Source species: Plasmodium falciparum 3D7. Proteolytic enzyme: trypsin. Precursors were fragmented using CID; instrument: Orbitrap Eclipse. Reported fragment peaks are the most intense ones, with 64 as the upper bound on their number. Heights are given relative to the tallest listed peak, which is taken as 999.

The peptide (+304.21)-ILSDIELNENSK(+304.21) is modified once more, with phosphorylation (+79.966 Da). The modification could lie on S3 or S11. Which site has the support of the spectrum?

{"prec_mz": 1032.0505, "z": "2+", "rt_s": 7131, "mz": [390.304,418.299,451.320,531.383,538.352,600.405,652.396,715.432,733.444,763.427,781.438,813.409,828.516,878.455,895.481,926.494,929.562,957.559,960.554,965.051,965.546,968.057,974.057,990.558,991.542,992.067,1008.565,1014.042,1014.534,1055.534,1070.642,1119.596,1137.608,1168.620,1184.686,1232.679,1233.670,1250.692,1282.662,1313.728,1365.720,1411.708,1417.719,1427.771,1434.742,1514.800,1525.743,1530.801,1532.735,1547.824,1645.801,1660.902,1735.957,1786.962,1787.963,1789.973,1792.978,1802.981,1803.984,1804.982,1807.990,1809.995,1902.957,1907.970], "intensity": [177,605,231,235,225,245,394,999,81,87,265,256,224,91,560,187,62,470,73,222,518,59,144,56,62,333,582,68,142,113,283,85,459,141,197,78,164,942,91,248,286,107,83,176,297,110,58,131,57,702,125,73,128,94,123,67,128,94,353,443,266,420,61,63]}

The modified site is S3, giving (+304.21)-ILS(+79.97)DIELNENSK(+304.21). The site that agrees with y5 at 895.481, y6 at 1008.565 and y8 at 1250.692 is S3 and not S11.

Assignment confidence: 0.99
Peaks accounted for: 715.43 b4-H3PO4, 1250.69 y8, 1547.82 y11-H3PO4, 418.30 b1, 1008.57 y6, 895.48 y5, 957.56 b6-H3PO4, 1137.61 y7, 652.40 y3, 1434.74 y10-H3PO4, 1365.72 y9, 1070.64 b7-H3PO4, 781.44 y4, 813.41 b4, 1313.73 b9-H3PO4, 600.41 b3-H3PO4, 531.38 b2, 451.32 y1, 538.35 y2, 828.52 b5-H3PO4, 1184.69 b8-H3PO4, 926.49 b5, 390.30 a1, 1427.77 b10-H3PO4, 1233.67 y8-NH3, 1168.62 b7, 1645.80 y11, 1055.53 b6, 1514.80 b11-H3PO4, 1411.71 b9, 1282.66 b8, 878.46 y5-NH3, 763.43 y4-H2O, 1119.60 y7-H2O, 1232.68 y8-H2O, 991.54 y6-NH3, 1525.74 b10, 990.56 y6-H2O